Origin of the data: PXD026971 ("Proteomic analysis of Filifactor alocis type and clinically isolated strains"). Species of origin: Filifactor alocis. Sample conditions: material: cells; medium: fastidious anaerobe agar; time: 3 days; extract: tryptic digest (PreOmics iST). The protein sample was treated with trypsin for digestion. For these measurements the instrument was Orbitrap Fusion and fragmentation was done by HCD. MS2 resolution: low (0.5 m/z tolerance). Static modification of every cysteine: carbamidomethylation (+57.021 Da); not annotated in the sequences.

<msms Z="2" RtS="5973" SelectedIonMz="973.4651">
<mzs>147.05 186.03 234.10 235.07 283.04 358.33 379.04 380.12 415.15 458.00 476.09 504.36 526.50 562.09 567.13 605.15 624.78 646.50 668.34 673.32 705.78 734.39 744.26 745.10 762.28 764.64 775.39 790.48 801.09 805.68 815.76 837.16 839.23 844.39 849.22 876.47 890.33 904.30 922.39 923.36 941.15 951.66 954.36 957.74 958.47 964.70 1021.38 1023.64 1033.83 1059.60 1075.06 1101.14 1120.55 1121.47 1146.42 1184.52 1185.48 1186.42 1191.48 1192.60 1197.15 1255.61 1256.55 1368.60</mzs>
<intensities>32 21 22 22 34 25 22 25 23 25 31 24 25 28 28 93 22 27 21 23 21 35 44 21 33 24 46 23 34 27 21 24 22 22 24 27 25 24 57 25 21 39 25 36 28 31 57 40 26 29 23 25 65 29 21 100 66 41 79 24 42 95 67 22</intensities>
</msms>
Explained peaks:
y1 147.05
b2 186.03
y2 234.10
b4-NH3 283.04
b5 415.15
y4 476.09
y5 605.15
b7-H2O 673.32
b8-H2O 744.26
b8-H2O 13C 745.10
b8 762.28
y7 775.39
y8-H2O 904.30
y8 922.39
y8 13C 923.36
precursor-H2O^2 964.70
y9 1021.38
y10 1184.52
y10 13C 1185.48
y11 1255.61
y11 13C 1256.55
y12 1368.60
Shortlist:
  GQGGDYLAYVM[Oxidation]AVEELSK (prob. 0.99)
PTMs: oxidation on M11; Monoisotopic mass: 1944.9139 Da; Precursor mass error: +0.9 ppm; Intensity explained: 44%; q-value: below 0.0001; Source protein: Acyl-CoA dehydrogenase, C-terminal domain protein (HMPREF0389_00744, D6GPX1); Position in protein: 61-78; Organism: Filifactor alocis; Measured neutral mass: 1944.916 Da; Residues the ladder does not order: G1-Q2, G3-D5, A12-V13, E15-L16